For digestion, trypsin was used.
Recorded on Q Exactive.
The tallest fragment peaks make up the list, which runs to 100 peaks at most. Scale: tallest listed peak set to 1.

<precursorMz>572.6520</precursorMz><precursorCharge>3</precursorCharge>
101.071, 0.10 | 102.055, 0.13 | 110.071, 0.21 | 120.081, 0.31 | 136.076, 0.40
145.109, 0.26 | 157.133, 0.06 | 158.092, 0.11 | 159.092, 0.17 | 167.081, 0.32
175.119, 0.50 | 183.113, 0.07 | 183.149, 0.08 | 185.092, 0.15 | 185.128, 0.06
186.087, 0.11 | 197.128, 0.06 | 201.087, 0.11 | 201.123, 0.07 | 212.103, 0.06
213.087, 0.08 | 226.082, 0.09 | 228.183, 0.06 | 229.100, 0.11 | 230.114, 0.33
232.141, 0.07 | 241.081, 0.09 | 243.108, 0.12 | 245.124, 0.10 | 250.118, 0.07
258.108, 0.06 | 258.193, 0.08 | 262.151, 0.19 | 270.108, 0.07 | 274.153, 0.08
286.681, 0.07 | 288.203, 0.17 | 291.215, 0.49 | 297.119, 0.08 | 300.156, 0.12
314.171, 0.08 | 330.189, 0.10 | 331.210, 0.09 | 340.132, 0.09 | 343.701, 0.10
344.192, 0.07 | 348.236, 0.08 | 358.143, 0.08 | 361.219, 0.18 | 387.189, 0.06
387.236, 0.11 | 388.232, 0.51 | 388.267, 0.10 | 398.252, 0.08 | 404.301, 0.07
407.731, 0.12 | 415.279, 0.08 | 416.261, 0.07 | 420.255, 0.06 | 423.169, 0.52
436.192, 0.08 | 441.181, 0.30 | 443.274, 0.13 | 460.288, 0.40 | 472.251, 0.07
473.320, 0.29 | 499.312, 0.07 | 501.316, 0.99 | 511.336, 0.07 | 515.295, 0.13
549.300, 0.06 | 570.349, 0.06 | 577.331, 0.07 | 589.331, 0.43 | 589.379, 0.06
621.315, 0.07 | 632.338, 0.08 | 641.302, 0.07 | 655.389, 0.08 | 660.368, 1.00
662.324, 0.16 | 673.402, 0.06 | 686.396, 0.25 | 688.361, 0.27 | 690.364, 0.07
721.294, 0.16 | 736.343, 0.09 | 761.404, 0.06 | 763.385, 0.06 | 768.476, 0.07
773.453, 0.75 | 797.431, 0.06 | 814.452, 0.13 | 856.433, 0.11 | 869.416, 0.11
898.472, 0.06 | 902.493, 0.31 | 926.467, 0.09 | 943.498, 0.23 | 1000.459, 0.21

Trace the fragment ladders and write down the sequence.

The precursor sits at m/z 572.6520 with charge 3+, so the neutral mass is 1714.934 Da.

Start at 19.018 (water plus a proton) and follow the y series from the C-terminus:
y1 175.119: +156.101 = R
y2 262.151: +87.032 = S
y3 361.219: +99.068 = V
y4 460.288: +99.069 = V
y5 589.331: +129.043 = E
y6 660.368: +71.037 = A
y7 773.453: +113.085 = L/I
y8 902.493: +129.040 = E
Delta (MH+ - last y): 813.45 = a gap of unknown composition

b-ion series, N-terminus onward, starting at 1.007 (a proton):
b1 232.141: +231.134 = S with the terminal +144.10
b2 331.210: +99.069 = V
b3 388.232: +57.022 = G
b4 501.316: +113.084 = L/I
b6 686.396: +185.080 = tentatively A + N, or G + Q, order unknown
b7 814.452: +128.056 = Q
b8 943.498: +129.046 = E

Together the steps give (itraq4)-SVGL<gap 185.080>QELAEVVSR, with each open stretch written as its mass. I and L are not distinguished.

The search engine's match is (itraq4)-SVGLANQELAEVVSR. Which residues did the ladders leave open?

The gap of 185.080 is AN, calculated 185.080.
Total: 1714.934 Da calculated, 1714.934 Da from the precursor.

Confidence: 0.99
Fragment ions: 101.071 Q immonium, 102.055 E immonium, 145.109 whole tag, 157.133 internal LA-CO, 158.092 y1-NH3, 175.119 y1, 185.128 internal LA, 186.087 internal AN, 201.087 internal AE, 230.114 internal QE-CO, 232.141 b1, 243.108 internal NQ, 245.124 y2-NH3, 258.108 internal QE, 262.151 y2, 300.156 internal AEV, 314.171 internal ELA, 331.210 b2, 344.192 y3-NH3, 361.219 y3, 388.232 b3, 460.288 y4, 473.320 a4, 501.316 b4, 589.331 y5, 660.368 y6, 686.396 b6, 773.453 y7, 797.431 b7-NH3, 814.452 b7, 902.493 y8, 926.467 b8-NH3, 943.498 b8